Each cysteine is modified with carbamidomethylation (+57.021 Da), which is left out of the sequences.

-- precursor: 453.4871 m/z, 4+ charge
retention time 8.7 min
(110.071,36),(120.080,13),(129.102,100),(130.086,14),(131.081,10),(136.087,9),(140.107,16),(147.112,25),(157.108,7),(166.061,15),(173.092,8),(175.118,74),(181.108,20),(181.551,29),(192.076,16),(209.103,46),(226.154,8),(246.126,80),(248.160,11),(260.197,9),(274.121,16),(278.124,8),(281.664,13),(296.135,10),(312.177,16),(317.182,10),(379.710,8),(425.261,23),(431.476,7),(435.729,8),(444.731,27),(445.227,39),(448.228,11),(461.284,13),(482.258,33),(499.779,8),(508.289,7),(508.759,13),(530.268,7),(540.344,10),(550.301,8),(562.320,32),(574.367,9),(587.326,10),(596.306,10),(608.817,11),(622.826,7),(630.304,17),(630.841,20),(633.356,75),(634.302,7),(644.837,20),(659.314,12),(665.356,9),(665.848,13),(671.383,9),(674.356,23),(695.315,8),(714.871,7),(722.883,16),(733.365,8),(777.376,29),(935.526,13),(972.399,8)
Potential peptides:
1. AHSAPSSGTSSRPGSIRR (99%)
Modified residues: none; Mass error: -0.1 ppm; Intensity explained: 30%; Cleavages seen: 10 of 17; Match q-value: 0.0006; Species: Homo sapiens; Measured neutral mass: 1809.919 Da; Order not fixed by the main ion series: S10-R17
Ion assignments:
m/z 175.118: y1
m/z 508.289: y9(2+)
m/z 587.326: y11(2+)
m/z 630.841: y12(2+)
m/z 674.356: y13(2+)
m/z 722.883: y14(2+)
m/z 482.258: y14(3+)
m/z 435.729: y17(4+)
m/z 209.103: b2
m/z 296.135: b3
m/z 695.315: b8
m/z 157.108: y1-18
m/z 499.779: y9-17(2+)
m/z 550.301: y10-17(2+)
m/z 665.356: y13-18(2+)
m/z 665.848: y13-17(2+)
m/z 278.124: b3-18
m/z 181.108: a2
m/z 110.071: imm H

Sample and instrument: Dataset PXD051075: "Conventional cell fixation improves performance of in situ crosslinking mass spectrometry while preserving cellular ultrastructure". Species in the dataset: Escherichia coli and Homo sapiens. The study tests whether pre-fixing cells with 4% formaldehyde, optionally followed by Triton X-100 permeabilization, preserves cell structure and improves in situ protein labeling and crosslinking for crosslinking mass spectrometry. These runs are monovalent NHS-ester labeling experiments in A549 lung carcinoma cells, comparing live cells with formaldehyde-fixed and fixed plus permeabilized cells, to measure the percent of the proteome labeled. The sample: strain: A549; material: cells; treatment: no fixation; dose: 1 mM labeling reagent; time: 30 min labeling; medium: Ham's F-12K with 10% FBS. Proteolysis was carried out with trypsin. Data were collected with HCD fragmentation on Orbitrap Eclipse.